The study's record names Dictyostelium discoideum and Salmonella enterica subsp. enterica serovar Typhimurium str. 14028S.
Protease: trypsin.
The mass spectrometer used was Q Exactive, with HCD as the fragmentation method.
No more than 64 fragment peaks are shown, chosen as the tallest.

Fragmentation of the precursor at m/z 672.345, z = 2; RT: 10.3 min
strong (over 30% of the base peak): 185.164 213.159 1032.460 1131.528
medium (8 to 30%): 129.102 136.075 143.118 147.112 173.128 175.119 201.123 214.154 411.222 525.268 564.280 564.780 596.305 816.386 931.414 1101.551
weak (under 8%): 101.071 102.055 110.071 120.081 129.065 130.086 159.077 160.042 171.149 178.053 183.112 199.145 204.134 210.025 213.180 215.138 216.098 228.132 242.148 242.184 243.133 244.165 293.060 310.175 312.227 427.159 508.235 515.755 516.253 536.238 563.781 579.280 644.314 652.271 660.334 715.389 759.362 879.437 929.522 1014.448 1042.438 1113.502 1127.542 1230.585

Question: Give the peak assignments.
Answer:
| m/z | ion |
|---|---|
| 147.112 | y1 |
| 310.175 | y2 |
| 411.222 | y3 |
| 525.268 | y4 |
| 596.305 | y5 |
| 759.362 | y6 |
| 816.386 | y7 |
| 931.414 | y8 |
| 1032.460 | y9 |
| 1131.528 | y10 |
| 213.159 | b2 |
| 312.227 | b3 |
| 129.102 | y1-H2O |
| 130.086 | y1-NH3 |
| 508.235 | y4-NH3 |
| 579.280 | y5-NH3 |
| 1014.448 | y9-H2O |
| 185.164 | a2 |
| 171.149 | int VV-CO |
| 173.128 | int VT-CO |
| 183.112 | int VT-H2O |
| 199.145 | int VV |
| 201.123 | int VT |
| 216.098 | int NT |
| 136.075 | immonium Y |

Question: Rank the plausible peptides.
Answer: IVVTDGYANTYK
Estimated confidence: 0.99

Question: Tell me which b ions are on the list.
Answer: b2 and b3.

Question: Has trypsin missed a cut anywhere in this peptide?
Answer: The peptide contains none.